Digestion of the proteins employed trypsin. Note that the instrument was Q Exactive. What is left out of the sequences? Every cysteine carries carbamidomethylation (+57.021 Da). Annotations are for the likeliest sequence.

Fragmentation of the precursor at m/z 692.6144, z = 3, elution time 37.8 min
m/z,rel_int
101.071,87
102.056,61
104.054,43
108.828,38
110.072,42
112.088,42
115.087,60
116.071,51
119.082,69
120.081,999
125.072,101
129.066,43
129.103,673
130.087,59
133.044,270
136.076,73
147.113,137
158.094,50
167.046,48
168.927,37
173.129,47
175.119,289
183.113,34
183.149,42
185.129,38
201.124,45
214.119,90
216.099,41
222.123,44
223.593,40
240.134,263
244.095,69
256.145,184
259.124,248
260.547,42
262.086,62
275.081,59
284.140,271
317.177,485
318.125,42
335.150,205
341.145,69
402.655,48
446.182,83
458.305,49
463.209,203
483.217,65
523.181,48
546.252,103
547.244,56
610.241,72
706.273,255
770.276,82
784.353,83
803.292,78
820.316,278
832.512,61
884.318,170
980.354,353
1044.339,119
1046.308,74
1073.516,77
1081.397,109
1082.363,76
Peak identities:
175.119 y1+
335.150 y2+
463.209 y3+
610.241 y4+
770.276 y5+
884.318 y6+
158.094 y1-NH3+
318.125 y2-NH3+
446.182 y3-NH3+
223.593 y3-NH3++
706.273 y5-CH4SO+
820.316 y6-CH4SO+
980.354 y7-CH4SO+
1081.397 y8-CH4SO+
240.134 b2-H2O+
483.217 b4-H2O+
102.056 a1+
341.145 internal NEP
101.071 immonium Q
104.054 immonium M
112.088 immonium R-NH3
120.081 immonium F
133.044 immonium C(cam)
Best hit: EKNEPWFTCNCM(ox)QCR - 99%
PTMs: oxidation on M12
Elemental formula: C84H126N26O28S4
Theoretical neutral mass: 2074.8118 Da
Bonds covered: 6 of 14
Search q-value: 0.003
From protein: Late competence development protein ComFB (HMPREF9195_02176, A0AA87NK69)
Protein positions: 24-38